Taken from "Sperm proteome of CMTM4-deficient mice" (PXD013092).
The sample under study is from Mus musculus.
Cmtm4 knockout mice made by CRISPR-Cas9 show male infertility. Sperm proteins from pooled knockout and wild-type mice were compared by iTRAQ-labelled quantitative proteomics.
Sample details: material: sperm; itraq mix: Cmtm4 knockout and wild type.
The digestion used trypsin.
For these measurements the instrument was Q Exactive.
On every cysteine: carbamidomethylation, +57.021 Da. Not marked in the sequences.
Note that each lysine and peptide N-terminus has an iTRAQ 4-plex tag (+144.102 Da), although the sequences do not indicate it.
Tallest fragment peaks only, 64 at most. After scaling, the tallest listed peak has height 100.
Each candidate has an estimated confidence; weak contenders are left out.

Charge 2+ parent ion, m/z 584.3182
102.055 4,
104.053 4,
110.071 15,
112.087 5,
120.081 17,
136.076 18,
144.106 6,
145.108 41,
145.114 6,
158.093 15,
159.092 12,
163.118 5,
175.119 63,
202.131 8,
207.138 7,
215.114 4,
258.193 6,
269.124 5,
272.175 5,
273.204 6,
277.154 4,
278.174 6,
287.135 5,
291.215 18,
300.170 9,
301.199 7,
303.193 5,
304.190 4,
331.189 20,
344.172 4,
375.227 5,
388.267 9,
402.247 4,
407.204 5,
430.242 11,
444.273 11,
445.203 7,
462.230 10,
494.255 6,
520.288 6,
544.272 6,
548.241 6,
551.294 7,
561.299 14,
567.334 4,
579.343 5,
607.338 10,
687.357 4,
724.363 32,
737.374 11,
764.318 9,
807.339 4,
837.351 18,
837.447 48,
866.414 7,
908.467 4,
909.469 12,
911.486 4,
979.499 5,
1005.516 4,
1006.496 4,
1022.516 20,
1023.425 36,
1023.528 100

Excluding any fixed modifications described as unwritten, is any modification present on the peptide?
Modifications to report: none.

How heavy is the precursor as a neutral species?
Applying (m/z − 1.00728) × 2 yields 1166.622 Da.

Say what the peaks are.
y1 +R = 175.119, y4 +GTE = 462.230, y5 +V = 561.299, y6 +Y = 724.363, y7 +L = 837.447, b1 +W = 331.189, b2 +L = 444.273, b3 +Y = 607.338, y1-NH3 = 158.093, y2-NH3 = 287.135, y4-NH3 = 445.203, y5-NH3 = 544.272, a1 = 303.193, a3 = 579.343, immonium E = 102.055, immonium R-NH3 = 112.087, immonium Y = 136.076, immonium W = 159.092, tag ion = 145.108

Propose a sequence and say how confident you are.
1) WLYVGTER (0.99)

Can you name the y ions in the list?
y1, y4, y5, y6 and y7.

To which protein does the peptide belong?
Syntaxin-binding protein 5 (Stxbp5, Q8K400), residues 157 to 164 (other genes whose proteins hold it: 1).

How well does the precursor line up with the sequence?
Calculated m/z 584.3176 implies an error of +1.1 ppm.